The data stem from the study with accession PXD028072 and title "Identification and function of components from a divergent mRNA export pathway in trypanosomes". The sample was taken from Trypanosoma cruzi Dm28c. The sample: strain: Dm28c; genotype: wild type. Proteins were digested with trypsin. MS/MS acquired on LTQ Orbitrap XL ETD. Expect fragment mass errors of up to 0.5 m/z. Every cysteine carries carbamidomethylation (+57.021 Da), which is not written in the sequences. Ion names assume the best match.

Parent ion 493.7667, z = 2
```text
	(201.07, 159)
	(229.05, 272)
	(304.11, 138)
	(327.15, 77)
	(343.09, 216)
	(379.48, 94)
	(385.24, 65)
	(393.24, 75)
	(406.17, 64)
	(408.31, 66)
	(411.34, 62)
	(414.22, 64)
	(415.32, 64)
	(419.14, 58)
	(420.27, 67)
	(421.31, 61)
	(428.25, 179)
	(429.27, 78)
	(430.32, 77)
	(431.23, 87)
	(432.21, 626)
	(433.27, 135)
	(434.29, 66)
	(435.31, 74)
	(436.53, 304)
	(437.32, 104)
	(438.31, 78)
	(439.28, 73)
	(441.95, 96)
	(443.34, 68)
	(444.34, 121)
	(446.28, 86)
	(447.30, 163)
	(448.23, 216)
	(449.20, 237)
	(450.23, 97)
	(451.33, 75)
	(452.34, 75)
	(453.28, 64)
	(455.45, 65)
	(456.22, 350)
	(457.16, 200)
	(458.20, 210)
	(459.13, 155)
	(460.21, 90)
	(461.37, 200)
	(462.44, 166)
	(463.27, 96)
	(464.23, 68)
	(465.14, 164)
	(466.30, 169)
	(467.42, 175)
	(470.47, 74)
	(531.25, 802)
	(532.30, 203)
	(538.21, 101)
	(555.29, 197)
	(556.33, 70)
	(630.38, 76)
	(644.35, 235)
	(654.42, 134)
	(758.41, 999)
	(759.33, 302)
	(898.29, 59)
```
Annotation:
ion	m/z
y2 +ER	304.11
y3 +Q	432.21
y4 +V	531.25
y5 +L	644.35
y6 +N	758.41
y7 2+ +E	444.34
b2 +VE	229.05
b3 +N	343.09
b4 +L	456.22
b5 +V	555.29
y3-H2O	414.22
b5-NH3	538.21
a2	201.07
a4	428.25
y3 M+1	433.27
y4 M+1	532.30
b5 M+1	556.33
y6 M+1	759.33
Call: VENLVQER
P(correct): 99%
Precursor error: -0.4 ppm
Explained intensity: 51%
Bond coverage: 6 of 7
Organism: Trypanosoma cruzi
Order taken from the database: E7-R8